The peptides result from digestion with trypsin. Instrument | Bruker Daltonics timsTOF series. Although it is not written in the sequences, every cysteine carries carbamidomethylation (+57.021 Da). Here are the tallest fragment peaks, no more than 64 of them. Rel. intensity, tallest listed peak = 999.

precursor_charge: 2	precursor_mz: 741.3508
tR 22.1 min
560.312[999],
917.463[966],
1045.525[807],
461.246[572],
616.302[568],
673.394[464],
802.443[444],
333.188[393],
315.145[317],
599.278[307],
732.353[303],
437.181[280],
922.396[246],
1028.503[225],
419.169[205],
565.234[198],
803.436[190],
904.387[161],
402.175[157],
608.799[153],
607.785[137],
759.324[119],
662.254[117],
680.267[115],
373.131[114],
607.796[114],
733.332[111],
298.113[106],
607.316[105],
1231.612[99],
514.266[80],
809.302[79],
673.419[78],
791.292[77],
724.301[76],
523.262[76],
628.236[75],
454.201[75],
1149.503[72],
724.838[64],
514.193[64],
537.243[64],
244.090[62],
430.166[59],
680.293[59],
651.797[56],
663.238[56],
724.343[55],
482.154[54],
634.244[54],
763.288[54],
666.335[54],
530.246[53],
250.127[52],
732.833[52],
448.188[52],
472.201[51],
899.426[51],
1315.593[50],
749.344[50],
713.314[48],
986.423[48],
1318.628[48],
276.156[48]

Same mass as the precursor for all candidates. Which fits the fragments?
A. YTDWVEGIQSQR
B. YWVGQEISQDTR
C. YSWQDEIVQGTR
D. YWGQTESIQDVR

Candidate C. b and y ions matched to peaks: 1 for A, 1 for B, 17 for C and 1 for D.

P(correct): 99%
Ions assigned: 244.090 QD internal | 315.145 WQ internal | 333.188 y3 | 373.131 QDE internal | 402.175 SWQ internal | 419.169 b3-H2O | 437.181 b3 | 461.246 y4 | 514.266 y9-H2O²⁺ | 523.262 y9²⁺ | 537.243 a4 | 560.312 y5 | 565.234 b4 | 607.796 y10-NH3²⁺ | 616.302 y10²⁺ | 662.254 b5-H2O | 663.238 b5-NH3 | 673.394 y6 | 680.267 b5 | 732.353 precursor-H2O²⁺ | 732.833 precursor-NH3²⁺ | 791.292 b6-H2O | 802.443 y7 | 809.302 b6 | 904.387 b7-H2O | 917.463 y8 | 922.396 b7 | 1028.503 y9-NH3 | 1045.525 y9 | 1149.503 b9 | 1231.612 y10 | 1318.628 y11